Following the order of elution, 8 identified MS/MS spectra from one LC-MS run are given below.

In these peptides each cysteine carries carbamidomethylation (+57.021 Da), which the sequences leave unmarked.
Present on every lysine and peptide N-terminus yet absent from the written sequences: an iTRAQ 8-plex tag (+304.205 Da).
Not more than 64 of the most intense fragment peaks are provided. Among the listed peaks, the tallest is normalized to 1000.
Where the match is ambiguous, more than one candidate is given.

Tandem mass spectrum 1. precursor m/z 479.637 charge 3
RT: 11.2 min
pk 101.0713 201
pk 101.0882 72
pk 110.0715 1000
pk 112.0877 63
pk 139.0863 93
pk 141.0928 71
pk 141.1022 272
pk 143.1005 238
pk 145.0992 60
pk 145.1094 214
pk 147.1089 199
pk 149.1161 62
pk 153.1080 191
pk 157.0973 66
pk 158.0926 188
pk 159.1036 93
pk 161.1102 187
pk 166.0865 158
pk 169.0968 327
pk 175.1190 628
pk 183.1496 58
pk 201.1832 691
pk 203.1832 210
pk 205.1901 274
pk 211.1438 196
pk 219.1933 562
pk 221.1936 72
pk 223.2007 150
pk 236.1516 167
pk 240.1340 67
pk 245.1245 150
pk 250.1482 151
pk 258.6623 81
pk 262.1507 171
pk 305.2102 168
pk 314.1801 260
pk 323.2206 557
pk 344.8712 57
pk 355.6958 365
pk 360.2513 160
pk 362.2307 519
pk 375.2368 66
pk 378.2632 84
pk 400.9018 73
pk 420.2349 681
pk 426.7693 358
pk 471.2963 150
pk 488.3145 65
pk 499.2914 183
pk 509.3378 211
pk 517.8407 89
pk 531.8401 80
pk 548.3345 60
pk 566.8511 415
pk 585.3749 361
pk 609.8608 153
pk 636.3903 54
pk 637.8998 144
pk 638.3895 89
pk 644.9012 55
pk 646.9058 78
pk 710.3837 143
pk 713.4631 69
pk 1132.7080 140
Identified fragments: {"y_1 +R": 175.1190, "y_2 +S": 262.1507, "y_3 +I": 375.2368, "y_4 +L": 488.3145, "y_5 +P": 585.3749, "y_6(2+) +K": 509.3378, "b_1 +D": 420.2349, "b_2(2+) +K": 426.7693, "b_4(2+) +PL": 531.8401, "y_1-NH3": 158.0926, "y_2-NH3": 245.1245, "y_4-NH3": 471.2963, "y_4-NH3(2+)": 236.1516, "Imm-R-NH3": 112.0877, "intact tag": 305.2102}
Proposed sequence: DKPLISR
Confidence: 99%
Other possibilities: none

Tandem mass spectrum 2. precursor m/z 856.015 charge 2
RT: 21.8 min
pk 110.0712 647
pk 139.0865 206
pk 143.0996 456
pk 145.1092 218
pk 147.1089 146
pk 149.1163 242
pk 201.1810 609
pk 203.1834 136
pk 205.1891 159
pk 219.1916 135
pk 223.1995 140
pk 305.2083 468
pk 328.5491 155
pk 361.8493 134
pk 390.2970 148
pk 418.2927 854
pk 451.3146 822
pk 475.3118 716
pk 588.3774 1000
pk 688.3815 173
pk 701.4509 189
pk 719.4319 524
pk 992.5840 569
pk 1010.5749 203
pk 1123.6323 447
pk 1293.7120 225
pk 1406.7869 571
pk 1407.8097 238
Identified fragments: {"y_1 +K": 451.3146, "y_2 +H": 588.3774, "y_3 +I": 701.4509, "y_6 +PGH": 992.5840, "y_7 +M": 1123.6323, "y_9 +GI": 1293.7120, "b_1 +I": 418.2927, "b_2 +G": 475.3118, "b_4 +IM": 719.4319, "b_7 +PGH": 1010.5749, "a_1": 390.2970, "Imm-H": 110.0712, "intact tag": 305.2083}
Proposed sequence: IGIMPGHIHK
Confidence: 99%
Other possibilities: none

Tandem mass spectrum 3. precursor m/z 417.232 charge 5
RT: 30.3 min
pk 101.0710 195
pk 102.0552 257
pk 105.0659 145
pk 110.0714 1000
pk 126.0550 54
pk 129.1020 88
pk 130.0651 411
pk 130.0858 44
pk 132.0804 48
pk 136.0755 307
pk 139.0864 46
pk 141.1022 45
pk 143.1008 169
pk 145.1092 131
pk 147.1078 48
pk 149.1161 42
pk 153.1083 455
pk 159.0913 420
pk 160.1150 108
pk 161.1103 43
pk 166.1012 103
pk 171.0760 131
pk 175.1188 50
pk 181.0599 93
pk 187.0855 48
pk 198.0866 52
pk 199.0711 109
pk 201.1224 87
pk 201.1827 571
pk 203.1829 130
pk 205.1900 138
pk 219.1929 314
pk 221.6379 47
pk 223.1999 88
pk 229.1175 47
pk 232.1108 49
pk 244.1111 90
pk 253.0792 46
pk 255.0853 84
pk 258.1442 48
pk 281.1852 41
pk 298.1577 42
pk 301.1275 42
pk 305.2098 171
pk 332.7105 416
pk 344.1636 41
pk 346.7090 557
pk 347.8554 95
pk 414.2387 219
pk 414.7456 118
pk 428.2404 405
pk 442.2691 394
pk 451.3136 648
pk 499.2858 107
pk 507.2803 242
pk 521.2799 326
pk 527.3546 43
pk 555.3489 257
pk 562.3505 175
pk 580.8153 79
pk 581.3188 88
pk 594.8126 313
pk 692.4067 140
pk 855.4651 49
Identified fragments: {"y_1 +K": 451.3136, "b_1 +H": 442.2691, "b_1(2+)": 221.6379, "b_2 +L": 555.3489, "b_3 +H": 692.4067, "b_3(2+)": 346.7090, "b_4 +Y": 855.4651, "b_4(2+)": 428.2404, "b_5(2+) +W": 521.2799, "b_5(3+)": 347.8554, "b_6(2+) +F": 594.8126, "y_2-NH3": 562.3505, "a_2": 527.3546, "int(VE-CO)": 201.1224, "int(VE)": 229.1175, "int(HY)": 301.1275, "Imm-Q": 101.0710, "Imm-E": 102.0552, "Imm-H": 110.0714, "Imm-Y": 136.0755, "Imm-W": 159.0913, "intact tag": 305.2098}
Proposed sequence: HLHYWFVESQK
Confidence: 99%
Other possibilities: none

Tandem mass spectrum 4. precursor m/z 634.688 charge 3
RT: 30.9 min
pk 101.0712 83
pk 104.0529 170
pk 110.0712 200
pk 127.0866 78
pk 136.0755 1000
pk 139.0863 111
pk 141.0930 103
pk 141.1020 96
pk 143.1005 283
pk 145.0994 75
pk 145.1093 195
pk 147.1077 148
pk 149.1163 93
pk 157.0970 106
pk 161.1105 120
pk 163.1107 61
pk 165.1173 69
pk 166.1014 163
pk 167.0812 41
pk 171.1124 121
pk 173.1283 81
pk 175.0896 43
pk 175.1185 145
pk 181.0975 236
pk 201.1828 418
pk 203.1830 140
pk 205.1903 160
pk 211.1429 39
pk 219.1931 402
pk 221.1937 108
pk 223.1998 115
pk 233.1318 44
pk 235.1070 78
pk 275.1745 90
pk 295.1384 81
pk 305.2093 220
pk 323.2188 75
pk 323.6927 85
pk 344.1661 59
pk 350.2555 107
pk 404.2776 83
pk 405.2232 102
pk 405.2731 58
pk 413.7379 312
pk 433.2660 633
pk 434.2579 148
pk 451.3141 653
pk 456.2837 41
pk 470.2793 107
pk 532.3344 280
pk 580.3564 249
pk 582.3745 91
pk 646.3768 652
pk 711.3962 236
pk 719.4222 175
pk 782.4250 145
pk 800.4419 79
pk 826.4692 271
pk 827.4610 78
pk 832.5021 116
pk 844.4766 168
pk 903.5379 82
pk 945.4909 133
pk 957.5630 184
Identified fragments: {"y_1 +K": 451.3141, "y_2 +E": 580.3564, "y_3 +M": 711.3962, "y_4 +A": 782.4250, "y_5 +Y": 945.4909, "b_1 +Q": 433.2660, "b_2 +V": 532.3344, "b_3 +N": 646.3768, "b_5 +PT": 844.4766, "b_6 +L": 957.5630, "b_5-H2O": 826.4692, "a_1": 405.2731, "int(YA)": 235.1070, "Imm-Q": 101.0712, "Imm-M": 104.0529, "Imm-Y": 136.0755, "intact tag": 305.2093}
Proposed sequence: QVNPTLYAMEK
Confidence: 99%
Other possibilities: none

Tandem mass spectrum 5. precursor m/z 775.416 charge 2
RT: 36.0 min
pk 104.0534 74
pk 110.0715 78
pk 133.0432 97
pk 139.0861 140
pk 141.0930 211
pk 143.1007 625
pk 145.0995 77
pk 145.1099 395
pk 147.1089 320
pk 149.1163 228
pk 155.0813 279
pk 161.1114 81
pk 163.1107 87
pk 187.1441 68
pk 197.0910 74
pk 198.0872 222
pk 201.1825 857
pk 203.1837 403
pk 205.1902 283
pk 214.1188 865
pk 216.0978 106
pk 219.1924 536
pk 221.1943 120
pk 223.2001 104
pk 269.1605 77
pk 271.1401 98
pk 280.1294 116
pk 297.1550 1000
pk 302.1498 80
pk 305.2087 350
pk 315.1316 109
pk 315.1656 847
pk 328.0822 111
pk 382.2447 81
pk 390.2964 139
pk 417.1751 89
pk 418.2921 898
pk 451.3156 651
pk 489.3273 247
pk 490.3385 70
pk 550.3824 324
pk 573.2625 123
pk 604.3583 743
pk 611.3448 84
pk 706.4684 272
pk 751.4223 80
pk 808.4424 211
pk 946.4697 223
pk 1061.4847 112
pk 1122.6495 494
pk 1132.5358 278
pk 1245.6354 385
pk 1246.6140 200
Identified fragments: {"y_1 +K": 451.3156, "y_2 +C": 611.3448, "y_5 +FGM": 946.4697, "y_6 +D": 1061.4847, "y_7 +A": 1132.5358, "b_1 +I": 418.2921, "b_2 +A": 489.3273, "b_3 +D": 604.3583, "b_4 +F": 751.4223, "b_5 +G": 808.4424, "a_1": 390.2964, "Imm-M": 104.0534, "Imm-C(cam)": 133.0432, "intact tag": 305.2087}
Proposed sequence: IADFGMCK
Confidence: 90%
Other possibilities: LADFGMCK - 10%

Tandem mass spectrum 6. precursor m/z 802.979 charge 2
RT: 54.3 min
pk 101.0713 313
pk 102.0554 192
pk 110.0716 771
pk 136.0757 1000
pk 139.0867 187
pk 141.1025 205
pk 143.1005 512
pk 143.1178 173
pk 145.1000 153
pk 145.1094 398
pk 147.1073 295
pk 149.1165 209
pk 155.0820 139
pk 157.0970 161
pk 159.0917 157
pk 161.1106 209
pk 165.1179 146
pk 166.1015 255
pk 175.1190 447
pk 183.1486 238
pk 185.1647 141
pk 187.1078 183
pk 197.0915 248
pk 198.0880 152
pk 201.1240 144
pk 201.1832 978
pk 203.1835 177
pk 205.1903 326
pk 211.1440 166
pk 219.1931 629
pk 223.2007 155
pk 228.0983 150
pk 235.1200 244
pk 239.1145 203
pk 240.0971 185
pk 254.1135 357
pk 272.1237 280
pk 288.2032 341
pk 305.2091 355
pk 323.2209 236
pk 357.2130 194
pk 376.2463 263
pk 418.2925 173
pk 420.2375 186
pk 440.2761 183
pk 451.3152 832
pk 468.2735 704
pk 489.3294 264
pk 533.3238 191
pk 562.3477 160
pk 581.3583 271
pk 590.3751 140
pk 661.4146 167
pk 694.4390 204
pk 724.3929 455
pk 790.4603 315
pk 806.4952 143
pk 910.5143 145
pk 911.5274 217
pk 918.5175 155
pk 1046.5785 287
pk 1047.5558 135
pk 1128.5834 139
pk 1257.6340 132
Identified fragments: {"y_1 +K": 451.3152, "b_1 +Y": 468.2735, "b_2 +L": 581.3583, "b_3 +I": 694.4390, "b_5 +SE": 910.5143, "a_1": 440.2761, "Imm-E": 102.0554, "Imm-Y": 136.0757, "intact tag": 305.2091}
Proposed sequence: YLISEMLK
Confidence: 95%
Other possibilities: none

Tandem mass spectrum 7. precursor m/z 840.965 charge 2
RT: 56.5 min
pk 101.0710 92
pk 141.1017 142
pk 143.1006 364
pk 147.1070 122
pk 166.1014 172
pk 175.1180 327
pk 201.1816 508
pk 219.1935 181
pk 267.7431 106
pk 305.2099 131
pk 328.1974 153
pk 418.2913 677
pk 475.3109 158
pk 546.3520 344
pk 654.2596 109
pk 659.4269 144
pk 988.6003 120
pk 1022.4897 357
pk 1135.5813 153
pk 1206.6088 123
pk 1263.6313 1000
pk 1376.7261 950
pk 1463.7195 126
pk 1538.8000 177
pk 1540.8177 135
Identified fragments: {"y_1 +R": 175.1180, "y_9": 1022.4897, "y_10 +I": 1135.5813, "y_11 +A": 1206.6088, "y_12 +G": 1263.6313, "b_1 +L": 418.2913, "b_2 +G": 475.3109, "b_3 +A": 546.3520, "b_4 +I": 659.4269, "b_7 +SEL": 988.6003, "Imm-Q": 101.0710, "intact tag": 305.2099}
Proposed sequence: LGAISELMTSQAR
Confidence: 99%
Other possibilities: none

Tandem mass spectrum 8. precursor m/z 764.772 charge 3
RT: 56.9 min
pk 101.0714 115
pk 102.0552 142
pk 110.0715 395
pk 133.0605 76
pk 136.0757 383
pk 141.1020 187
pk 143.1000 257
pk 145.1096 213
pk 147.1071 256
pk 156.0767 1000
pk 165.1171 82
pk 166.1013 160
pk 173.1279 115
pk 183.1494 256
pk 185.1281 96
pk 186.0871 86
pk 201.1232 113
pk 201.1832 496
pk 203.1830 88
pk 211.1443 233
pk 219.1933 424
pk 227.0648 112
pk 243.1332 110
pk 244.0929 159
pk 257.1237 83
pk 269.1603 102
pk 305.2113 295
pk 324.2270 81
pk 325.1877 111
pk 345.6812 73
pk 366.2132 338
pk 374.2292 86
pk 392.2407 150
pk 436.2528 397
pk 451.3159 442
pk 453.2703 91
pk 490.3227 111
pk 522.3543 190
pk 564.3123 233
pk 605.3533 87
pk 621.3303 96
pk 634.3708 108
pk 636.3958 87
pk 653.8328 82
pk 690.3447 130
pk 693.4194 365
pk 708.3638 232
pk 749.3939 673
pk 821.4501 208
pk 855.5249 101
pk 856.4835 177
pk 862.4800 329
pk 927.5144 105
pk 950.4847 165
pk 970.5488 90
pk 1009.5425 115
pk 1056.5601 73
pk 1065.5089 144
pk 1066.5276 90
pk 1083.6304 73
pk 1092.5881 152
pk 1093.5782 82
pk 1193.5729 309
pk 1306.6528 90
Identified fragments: {"y_1 +H": 156.0767, "y_2 +I": 269.1603, "y_3 +P": 366.2132, "y_5 +GK": 855.5249, "y_6 +D": 970.5488, "y_7 +L": 1083.6304, "b_1 +S": 392.2407, "b_3 +LE": 634.3708, "b_4 +D": 749.3939, "b_5 +I": 862.4800, "b_6 +F": 1009.5425, "y_12-NH3(2+)": 821.4501, "b_7-H2O": 1092.5881, "int(DGK)": 605.3533, "Imm-E": 102.0552, "Imm-H": 110.0715, "intact tag": 305.2113}
Proposed sequence: SLEDIFTVLDGKPIH
Confidence: 99%
Other possibilities: none

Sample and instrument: Digestion of the proteins employed trypsin. Instrument: Q Exactive.